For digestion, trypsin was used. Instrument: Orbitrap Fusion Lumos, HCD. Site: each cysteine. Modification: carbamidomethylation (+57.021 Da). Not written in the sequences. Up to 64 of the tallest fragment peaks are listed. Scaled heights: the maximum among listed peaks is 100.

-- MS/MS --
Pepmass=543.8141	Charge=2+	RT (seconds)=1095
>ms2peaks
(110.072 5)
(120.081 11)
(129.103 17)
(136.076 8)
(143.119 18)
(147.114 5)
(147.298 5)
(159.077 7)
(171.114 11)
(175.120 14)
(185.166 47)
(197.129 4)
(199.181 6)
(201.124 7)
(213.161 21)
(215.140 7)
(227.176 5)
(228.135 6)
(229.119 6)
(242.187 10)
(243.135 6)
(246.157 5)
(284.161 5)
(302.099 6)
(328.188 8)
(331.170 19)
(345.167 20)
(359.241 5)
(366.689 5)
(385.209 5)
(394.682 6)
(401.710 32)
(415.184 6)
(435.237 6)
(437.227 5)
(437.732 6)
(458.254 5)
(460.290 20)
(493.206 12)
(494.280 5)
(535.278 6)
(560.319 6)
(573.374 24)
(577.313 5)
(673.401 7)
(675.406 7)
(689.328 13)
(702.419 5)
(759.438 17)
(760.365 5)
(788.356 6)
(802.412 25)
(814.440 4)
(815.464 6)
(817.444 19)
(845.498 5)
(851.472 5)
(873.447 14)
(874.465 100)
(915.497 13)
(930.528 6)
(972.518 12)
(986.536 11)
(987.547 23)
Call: ALEAEITALR
Match confidence: highly likely, 90%
Close rivals: none in contention
Modifications: none
Molecular formula: C47H83N13O16
Monoisotopic mass: 1085.6081 Da
Cleavages seen: 5 of 9
Residues the ladder does not order: A1-A4, A8-L9
Annotation:
175.120 y1+
359.241 y3+
385.209 b4+
460.290 y4+
573.374 y5+
702.419 y6+